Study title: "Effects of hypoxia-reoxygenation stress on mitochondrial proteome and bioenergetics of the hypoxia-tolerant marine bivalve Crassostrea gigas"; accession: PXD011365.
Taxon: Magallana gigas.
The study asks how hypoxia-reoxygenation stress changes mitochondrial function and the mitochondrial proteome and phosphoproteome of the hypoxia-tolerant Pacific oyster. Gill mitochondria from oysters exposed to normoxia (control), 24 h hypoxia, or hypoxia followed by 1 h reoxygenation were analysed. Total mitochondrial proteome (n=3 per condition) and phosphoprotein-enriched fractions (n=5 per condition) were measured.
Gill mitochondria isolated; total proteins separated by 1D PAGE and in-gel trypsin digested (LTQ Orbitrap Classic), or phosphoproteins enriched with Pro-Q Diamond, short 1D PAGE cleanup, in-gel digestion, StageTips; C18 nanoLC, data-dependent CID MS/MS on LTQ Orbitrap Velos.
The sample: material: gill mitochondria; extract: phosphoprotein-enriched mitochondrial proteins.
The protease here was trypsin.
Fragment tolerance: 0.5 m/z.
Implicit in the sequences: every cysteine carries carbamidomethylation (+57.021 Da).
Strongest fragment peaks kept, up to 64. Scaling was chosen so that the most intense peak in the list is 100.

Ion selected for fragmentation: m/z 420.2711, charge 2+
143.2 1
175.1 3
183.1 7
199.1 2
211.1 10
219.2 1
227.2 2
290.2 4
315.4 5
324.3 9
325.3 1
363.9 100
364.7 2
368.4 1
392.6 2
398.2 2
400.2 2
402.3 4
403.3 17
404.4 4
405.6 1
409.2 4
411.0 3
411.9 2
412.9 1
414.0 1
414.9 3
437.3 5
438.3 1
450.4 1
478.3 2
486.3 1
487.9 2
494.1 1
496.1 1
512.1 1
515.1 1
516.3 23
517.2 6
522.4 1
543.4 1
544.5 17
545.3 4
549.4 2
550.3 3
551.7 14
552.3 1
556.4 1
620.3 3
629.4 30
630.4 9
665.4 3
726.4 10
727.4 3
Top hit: LPILLDR - 0.99
Molecular formula: C39H70N10O10
Calculated mass: 838.5276 Da
Error: +0.0 ppm
Cleavages seen: 6 of 6
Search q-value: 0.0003
Order not fixed by the main ion series: none
Peak labels:
| m/z | ion |
|---|---|
| 175.1 | y1 |
| 183.1 | a2 |
| 211.1 | b2 |
| 290.2 | y2 |
| 315.4 | y5^2 |
| 324.3 | b3 |
| 363.9 | y6^2 |
| 403.3 | y3 |
| 404.4 | y3 M+1 |
| 437.3 | b4 |
| 438.3 | b4 M+1 |
| 516.3 | y4 |
| 517.2 | y4 M+1 |
| 550.3 | b5 |
| 629.4 | y5 |
| 630.4 | y5 M+1 |
| 665.4 | b6 |
| 726.4 | y6 |
| 727.4 | y6 M+1 |